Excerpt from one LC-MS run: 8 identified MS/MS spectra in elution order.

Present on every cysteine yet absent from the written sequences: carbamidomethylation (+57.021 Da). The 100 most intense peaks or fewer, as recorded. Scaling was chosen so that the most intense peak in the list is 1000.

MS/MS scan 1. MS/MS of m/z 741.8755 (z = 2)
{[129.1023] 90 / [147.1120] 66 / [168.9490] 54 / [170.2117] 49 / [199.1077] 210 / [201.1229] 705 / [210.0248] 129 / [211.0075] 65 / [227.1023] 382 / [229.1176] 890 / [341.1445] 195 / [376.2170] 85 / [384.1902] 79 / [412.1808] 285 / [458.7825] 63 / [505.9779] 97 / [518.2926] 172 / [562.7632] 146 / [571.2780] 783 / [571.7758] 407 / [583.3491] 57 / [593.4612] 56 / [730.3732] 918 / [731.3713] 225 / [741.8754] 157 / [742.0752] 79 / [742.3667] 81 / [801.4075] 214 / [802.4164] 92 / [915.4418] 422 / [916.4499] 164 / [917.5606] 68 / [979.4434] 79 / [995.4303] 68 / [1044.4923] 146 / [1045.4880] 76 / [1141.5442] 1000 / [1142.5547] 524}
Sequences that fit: {"DLLPENAPDAATQK": 0.99}
Precursor error: +0.2 ppm | Backbone bonds with an ion: 9 of 13 | Residues the ladder does not order: D1-L2, P8-D9, T12-Q13
What each peak is:
y(1)-18	129.10
y(1)	147.11
int PE-28	199.11
a(2)	201.12
int PE	227.10
b(2)	229.12
int PEN	341.14
y(3)	376.22
int PENA	412.18
y(5)	518.29
y(11)-17(2+)	562.76
y(11)(2+)	571.28
y(11)(2+) iso1	571.78
y(7)	730.37
y(7) iso1	731.37
parent(2+)	741.88
y(8)	801.41
y(8) iso1	802.42
y(9)	915.44
y(9) iso1	916.45
y(10)	1044.49
y(10) iso1	1045.49
y(11)	1141.54
y(11) iso1	1142.55

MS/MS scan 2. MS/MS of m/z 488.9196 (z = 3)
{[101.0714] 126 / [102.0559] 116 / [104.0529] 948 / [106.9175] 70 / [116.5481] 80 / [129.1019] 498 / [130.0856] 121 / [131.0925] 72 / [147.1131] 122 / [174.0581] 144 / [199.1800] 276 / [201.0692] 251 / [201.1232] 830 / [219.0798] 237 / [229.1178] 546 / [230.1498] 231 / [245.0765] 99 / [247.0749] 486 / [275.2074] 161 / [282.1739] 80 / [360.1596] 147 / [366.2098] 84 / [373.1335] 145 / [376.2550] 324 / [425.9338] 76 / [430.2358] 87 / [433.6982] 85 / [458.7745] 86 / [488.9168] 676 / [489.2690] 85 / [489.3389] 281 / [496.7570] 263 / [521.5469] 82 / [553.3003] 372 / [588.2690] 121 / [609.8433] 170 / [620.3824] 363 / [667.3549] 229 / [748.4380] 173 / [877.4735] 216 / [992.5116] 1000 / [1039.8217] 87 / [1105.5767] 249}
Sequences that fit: {"MDLIDEQMLTKK": 0.99}
Precursor error: +0.4 ppm | Backbone bonds with an ion: 10 of 11 | Residues the ladder does not order: M8-L9
What each peak is:
imm Q	101.07
imm E	102.06
imm M	104.05
y(1)-18	129.10
y(1)-17	130.09
y(1)	147.11
int DL-28	201.12
a(2)	219.08
int DL	229.12
int TK	230.15
int DE	245.08
b(2)	247.07
y(2)	275.21
b(3)	360.16
y(6)-17(2+)	366.21
int DEQ	373.13
y(3)	376.26
y(7)-18(2+)	430.24
parent(3+)	488.92
y(8)(2+)	496.76
y(9)(2+)	553.30
b(5)	588.27
y(10)(2+)	609.84
y(5)	620.38
y(11)(2+)	667.35
y(6)	748.44
y(7)	877.47
y(8)	992.51

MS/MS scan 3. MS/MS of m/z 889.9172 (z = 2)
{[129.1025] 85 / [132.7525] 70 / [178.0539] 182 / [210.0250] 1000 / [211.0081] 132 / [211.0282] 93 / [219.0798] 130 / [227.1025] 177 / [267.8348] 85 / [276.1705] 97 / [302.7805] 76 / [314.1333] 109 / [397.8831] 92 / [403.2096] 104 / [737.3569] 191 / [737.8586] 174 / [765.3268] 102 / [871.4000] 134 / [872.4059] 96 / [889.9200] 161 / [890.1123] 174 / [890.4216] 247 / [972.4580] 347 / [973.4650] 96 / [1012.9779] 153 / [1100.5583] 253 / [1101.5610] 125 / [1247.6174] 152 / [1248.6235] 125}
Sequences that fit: {"SMSPEFKTFTGYPMR": 0.99}
Precursor error: +1.7 ppm | Backbone bonds with an ion: 7 of 14 | Residues the ladder does not order: S1-M2, P4-E5, F9-Y12, P13-R15
What each peak is:
b(2)	219.08
int SPE	314.13
y(3)	403.21
y(12)(2+)	737.36
y(12)(2+) iso1	737.86
y(7)	871.40
y(7) iso1	872.41
y(8)	972.46
y(8) iso1	973.47
y(9)	1100.56
y(9) iso1	1101.56
y(10)	1247.62
y(10) iso1	1248.62

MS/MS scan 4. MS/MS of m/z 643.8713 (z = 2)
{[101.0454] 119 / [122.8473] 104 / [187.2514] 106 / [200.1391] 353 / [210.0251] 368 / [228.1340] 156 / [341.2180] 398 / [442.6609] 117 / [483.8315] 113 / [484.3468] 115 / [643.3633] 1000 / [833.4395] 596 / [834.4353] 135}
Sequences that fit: {"NLLLPPTYLDK": 0.90}
Precursor error: -0.1 ppm | Backbone bonds with an ion: 3 of 10 | Residues the ladder does not order: N1-L2, P5-K11
What each peak is:
a(2)	200.14
b(2)	228.13
b(3)	341.22
y(7)	833.44
y(7) iso1	834.44

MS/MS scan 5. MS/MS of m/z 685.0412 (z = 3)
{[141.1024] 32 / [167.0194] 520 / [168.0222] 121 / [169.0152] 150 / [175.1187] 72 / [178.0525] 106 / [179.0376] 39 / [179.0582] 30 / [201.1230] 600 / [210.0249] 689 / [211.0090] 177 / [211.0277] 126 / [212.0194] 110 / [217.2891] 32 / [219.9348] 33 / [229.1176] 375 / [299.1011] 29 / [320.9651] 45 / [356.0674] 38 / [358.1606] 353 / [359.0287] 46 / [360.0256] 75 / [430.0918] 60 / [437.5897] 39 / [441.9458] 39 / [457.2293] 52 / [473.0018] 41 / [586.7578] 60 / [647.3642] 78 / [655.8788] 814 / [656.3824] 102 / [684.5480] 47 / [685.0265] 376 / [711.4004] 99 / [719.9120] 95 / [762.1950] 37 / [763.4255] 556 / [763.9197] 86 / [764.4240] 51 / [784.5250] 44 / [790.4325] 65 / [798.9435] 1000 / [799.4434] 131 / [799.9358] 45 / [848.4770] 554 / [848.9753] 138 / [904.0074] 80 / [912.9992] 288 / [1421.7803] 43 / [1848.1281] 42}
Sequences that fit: {"DLEVASQPQVSDVLAVARR": 0.90}
Precursor error: +2.6 ppm | Backbone bonds with an ion: 7 of 18 | From protein: Pyruvate dehydrogenase E1 component subunit beta (C3747_20g79, A0A2V2XA32) | Position in protein: 326-344 | Residues the ladder does not order: D1-L2, P8-R18
What each peak is:
y(1)	175.12
a(2)	201.12
b(2)	229.12
b(3)	358.16
b(4)	457.23
y(12)-17(2+)	647.36
y(12)(2+)	655.88
y(12)(2+) iso1	656.38
y(13)-17(2+)	711.40
y(13)(2+)	719.91
y(14)(2+)	763.43
y(15)-17(2+)	790.43
y(15)(2+)	798.94
y(15)(2+) iso1	799.44
y(16)(2+)	848.48
y(16)(2+) iso1	848.98
y(17)(2+)	913.00
y(13)-17	1421.78

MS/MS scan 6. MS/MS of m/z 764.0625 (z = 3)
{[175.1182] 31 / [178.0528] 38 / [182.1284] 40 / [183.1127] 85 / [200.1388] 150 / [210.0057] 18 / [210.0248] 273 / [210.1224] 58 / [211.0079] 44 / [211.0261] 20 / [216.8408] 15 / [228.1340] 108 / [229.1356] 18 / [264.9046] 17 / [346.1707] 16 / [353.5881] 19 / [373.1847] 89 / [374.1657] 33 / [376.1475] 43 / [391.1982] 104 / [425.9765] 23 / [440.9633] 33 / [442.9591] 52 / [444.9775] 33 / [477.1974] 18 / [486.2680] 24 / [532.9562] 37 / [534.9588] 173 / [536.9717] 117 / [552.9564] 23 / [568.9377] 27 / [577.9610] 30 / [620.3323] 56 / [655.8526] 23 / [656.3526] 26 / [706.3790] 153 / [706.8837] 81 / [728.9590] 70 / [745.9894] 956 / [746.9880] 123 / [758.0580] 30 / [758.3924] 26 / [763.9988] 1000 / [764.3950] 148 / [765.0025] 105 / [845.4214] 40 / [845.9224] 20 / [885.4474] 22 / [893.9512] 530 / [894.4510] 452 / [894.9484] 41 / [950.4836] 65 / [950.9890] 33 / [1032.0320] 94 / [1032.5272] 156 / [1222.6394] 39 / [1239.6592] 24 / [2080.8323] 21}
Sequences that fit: {"QVYLPYDTAPTPLELERER": 0.90}
Precursor error: +0.7 ppm | Backbone bonds with an ion: 8 of 18 | Residues the ladder does not order: Q1-V2, Y6-D7, P10-E18
What each peak is:
y(1)	175.12
a(2)	200.14
b(2)-18	210.12
b(2)	228.13
b(2) iso1	229.14
b(3)-18	373.18
b(3)-17	374.17
int PYD	376.15
b(3)	391.20
int PYDT	477.20
b(4)-18	486.27
y(10)(2+)	620.33
y(11)(2+)	655.85
y(11)(2+) iso1	656.35
y(12)(2+)	706.38
y(12)(2+) iso1	706.88
parent-18(3+)	758.06
parent-18(3+) iso1	758.39
y(14)(2+)	845.42
y(14)(2+) iso1	845.92
y(15)-17(2+)	885.45
y(15)(2+)	893.95
y(15)(2+) iso1	894.45
y(15)(2+) iso2	894.95
y(16)(2+)	950.48
y(16)(2+) iso1	950.99
y(17)(2+)	1032.03
y(17)(2+) iso1	1032.53
y(10)-17	1222.64
y(10)	1239.66

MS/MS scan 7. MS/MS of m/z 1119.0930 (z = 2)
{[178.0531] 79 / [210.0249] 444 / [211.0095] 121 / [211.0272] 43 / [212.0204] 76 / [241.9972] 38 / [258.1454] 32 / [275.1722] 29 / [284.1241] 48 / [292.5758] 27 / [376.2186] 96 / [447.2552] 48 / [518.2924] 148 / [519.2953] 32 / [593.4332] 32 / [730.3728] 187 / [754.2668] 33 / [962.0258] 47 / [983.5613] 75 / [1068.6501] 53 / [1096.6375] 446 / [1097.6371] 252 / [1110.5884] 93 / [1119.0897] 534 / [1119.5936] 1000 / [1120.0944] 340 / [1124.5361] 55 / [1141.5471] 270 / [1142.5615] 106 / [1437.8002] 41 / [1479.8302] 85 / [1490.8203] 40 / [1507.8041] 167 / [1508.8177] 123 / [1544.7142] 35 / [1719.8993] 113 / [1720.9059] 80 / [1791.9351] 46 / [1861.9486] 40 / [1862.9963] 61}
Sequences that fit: {"SLDAIVRDLLPENAPDAATQK": 0.90}
Precursor error: +0.7 ppm | Backbone bonds with an ion: 7 of 20 | Residues the ladder does not order: S1-L9, P11-A14, P15-D16, Q20-K21
What each peak is:
y(2)-17	258.15
y(2)	275.17
int APD	284.12
y(3)	376.22
y(4)	447.26
y(5)	518.29
y(5) iso1	519.30
y(7)	730.37
b(9)	983.56
b(10)	1096.64
b(10) iso1	1097.64
parent-17(2+)	1110.59
parent(2+)	1119.09
parent(2+) iso1	1119.59
parent(2+) iso2	1120.09
y(11)-17	1124.54
y(11)	1141.55
b(14)	1507.80
b(14) iso1	1508.82
b(16)	1719.90
b(16) iso1	1720.91
b(18)	1861.95

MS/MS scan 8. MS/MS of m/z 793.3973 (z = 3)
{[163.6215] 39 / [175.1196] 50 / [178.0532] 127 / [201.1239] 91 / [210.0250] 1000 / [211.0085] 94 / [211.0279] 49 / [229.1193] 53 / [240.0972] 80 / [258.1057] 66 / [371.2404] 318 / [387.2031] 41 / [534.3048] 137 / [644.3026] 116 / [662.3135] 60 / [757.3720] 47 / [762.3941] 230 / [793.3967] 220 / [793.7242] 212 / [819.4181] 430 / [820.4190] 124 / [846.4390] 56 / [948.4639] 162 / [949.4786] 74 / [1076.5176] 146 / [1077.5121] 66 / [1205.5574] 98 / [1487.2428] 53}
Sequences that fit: {"EAFSNIIAVDLEQEGPMYPVR": 0.99}
Precursor error: +3.2 ppm | Backbone bonds with an ion: 10 of 20 | Residues the ladder does not order: E1-I6, I7-A8, V9-L11, P16-M17, P19-V20
What each peak is:
y(1)	175.12
int DL-28	201.12
int DL	229.12
y(3)	371.24
y(4)	534.30
b(6)-18	644.30
b(6)	662.31
y(6)	762.39
parent(3+)	793.40
parent(3+) iso1	793.72
y(7)	819.42
y(7) iso1	820.42
b(8)	846.44
y(8)	948.46
y(9)	1076.52
y(9) iso1	1077.51
y(10)	1205.56

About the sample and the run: Organisms in this study: Leishmania tarentolae and Trypanosoma cruzi cruzi. The protease here was trypsin. The mass spectrometer was Q Exactive.